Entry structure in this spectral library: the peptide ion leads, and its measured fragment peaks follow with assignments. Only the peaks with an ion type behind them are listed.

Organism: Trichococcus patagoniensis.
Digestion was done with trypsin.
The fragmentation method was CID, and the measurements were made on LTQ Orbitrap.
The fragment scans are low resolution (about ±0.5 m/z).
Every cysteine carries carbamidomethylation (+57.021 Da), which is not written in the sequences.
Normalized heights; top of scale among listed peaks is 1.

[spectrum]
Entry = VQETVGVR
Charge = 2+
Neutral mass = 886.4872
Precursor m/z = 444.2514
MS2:
211.16,0.06 (b2-NH3)
228.05,0.23 (b2)
331.29,0.15 (y3)
357.20,0.07 (b3)
394.58,0.11 (y7 2+)
435.07,0.33 (p-H2O 2+)
458.25,0.04 (b4)
531.31,0.21 (y5)
660.38,1.00 (y6)
771.41,0.04 (y7-NH3)
Probability: 99%

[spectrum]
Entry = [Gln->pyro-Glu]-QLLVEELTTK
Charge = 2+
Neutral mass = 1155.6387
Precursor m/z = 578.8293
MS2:
436.88,0.68 (b4)
565.89,0.31 (b5)
591.18,0.28 (y5)
720.36,1.00 (y6)
819.22,0.25 (y7)
Probability: 99%

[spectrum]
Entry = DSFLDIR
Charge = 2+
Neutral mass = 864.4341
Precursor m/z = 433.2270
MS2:
202.88,0.36 (b2)
288.22,0.34 (y2)
322.17,0.17 (a3)
331.88,0.85 (b3-H2O or y5 2+)
349.89,0.16 (b3)
375.70,0.10 (y6 2+)
403.19,0.94 (y3)
424.11,0.88 (p-H2O 2+)
462.90,0.40 (b4)
516.22,1.00 (y4)
560.17,0.04 (b5-H2O)
578.06,0.20 (b5)
663.19,0.97 (y5)
691.03,0.09 (b6)
Probability: 98%

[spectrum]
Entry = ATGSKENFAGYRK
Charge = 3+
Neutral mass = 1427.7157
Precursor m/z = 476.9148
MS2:
172.87,0.03 (b2)
453.28,0.19 (y12 3+)
523.32,0.22 (y4)
594.41,0.06 (y5)
600.29,0.08 (y10 2+)
619.95,0.14 (y11-H2O 2+)
628.82,1.00 (y11 2+)
688.20,0.05 (b7)
835.31,0.04 (b8)
Probability: 99%